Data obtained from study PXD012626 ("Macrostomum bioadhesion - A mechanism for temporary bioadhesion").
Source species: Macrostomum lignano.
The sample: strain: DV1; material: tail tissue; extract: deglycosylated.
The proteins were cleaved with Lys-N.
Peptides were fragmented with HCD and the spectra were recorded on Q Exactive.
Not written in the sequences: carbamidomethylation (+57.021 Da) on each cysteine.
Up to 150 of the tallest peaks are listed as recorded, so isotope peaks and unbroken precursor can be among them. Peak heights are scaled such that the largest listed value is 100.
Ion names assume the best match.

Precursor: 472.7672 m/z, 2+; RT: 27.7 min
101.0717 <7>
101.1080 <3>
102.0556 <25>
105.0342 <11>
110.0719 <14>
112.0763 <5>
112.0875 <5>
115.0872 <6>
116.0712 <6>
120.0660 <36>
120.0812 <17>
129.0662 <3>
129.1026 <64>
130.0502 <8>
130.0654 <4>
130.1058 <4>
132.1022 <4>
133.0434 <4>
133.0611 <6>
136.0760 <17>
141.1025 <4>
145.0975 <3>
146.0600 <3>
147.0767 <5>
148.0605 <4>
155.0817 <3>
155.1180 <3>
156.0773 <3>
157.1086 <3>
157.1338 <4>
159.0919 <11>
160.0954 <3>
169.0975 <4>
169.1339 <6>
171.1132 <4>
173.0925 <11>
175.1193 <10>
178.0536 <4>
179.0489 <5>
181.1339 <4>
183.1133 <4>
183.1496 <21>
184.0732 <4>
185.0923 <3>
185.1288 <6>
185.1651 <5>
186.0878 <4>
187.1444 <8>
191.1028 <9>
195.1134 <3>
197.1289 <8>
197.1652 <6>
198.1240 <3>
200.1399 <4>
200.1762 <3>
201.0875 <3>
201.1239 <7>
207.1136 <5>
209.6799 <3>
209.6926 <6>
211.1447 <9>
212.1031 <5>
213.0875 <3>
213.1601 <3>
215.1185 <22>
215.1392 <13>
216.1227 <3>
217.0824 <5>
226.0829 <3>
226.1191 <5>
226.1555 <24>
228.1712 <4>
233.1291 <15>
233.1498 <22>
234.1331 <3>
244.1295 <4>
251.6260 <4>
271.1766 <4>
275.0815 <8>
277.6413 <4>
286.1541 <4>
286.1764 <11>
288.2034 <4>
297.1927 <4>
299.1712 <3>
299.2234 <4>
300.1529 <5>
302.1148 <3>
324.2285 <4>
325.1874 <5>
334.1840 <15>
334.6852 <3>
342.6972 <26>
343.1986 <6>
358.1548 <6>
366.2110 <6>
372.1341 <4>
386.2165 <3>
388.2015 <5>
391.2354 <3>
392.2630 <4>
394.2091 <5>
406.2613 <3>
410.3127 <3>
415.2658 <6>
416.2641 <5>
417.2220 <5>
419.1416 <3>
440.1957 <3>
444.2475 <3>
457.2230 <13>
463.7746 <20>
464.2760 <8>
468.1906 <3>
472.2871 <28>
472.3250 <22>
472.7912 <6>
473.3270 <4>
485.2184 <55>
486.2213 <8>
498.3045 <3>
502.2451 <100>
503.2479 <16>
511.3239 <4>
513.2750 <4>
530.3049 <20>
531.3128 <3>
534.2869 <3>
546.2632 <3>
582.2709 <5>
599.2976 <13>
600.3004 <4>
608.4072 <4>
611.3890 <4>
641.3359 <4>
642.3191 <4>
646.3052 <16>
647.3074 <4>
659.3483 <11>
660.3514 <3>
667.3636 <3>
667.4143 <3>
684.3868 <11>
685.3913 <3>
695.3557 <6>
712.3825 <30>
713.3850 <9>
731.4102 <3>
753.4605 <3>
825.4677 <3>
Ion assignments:
- y1, 120.0660
- y2, 233.1498
- b2, 228.1712
- b3, 388.2015
- b4, 502.2451
- b4^2, 251.6260
- b5, 599.2976
- b5^2, 300.1529
- b6, 712.3825
- b7, 825.4677
- y1-18, 102.0556
- y2-18, 215.1392
- b2-17, 211.1447
- b4-17, 485.2184
- b5-17, 582.2709
- b6-17, 695.3557
- a1, 101.1080
- a2, 200.1762
- a6, 684.3868
- PII internal, 324.2285
- NPI internal, 325.1874
- CNP internal, 372.1341
- C(cam) immonium, 133.0434
- b4-17 iso1, 486.2213
- b4 iso1, 503.2479
- b5 iso1, 600.3004
- a6 iso1, 685.3913
- b6 iso1, 713.3850
Ranked matches: {"KVCNPIIT": "confident, 99%"}
Monoisotopic mass: 943.5161 Da; Precursor error: +4.0 ppm; Cleavages seen: 6 of 7; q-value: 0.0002; Measured neutral mass: 943.520 Da